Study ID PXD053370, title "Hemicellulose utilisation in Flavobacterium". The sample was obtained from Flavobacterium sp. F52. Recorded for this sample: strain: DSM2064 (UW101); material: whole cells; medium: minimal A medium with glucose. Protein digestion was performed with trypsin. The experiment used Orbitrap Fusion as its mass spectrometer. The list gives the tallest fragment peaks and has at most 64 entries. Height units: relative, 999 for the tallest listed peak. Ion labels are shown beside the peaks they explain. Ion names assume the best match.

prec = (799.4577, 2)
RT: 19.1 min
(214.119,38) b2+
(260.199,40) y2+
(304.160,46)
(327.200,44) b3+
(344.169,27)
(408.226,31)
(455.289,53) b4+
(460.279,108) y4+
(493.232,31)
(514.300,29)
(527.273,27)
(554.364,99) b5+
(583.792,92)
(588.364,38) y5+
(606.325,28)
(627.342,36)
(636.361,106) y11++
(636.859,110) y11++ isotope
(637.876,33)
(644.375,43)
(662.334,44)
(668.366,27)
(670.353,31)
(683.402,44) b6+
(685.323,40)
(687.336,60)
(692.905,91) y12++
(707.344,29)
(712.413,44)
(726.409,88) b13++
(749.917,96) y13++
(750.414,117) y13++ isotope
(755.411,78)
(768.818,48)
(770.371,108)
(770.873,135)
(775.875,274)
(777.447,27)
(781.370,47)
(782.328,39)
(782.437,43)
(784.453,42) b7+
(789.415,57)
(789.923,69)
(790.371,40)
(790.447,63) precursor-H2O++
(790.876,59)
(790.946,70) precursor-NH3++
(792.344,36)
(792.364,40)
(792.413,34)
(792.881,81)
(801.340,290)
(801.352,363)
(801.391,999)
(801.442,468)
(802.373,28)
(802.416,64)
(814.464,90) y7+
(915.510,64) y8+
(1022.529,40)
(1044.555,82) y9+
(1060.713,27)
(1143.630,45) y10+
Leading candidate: VNIKVETPEKAEIK
Probability correct: 99%
Mods: none | Formula: C71H124N18O23 | Precursor mass error: -4.9 ppm | Matched intensity: 27% | Backbone bonds with an ion: 11 of 13 | Neutral mass: 1596.901 Da | Residues whose order the peaks leave open: P8-E9, A11-E12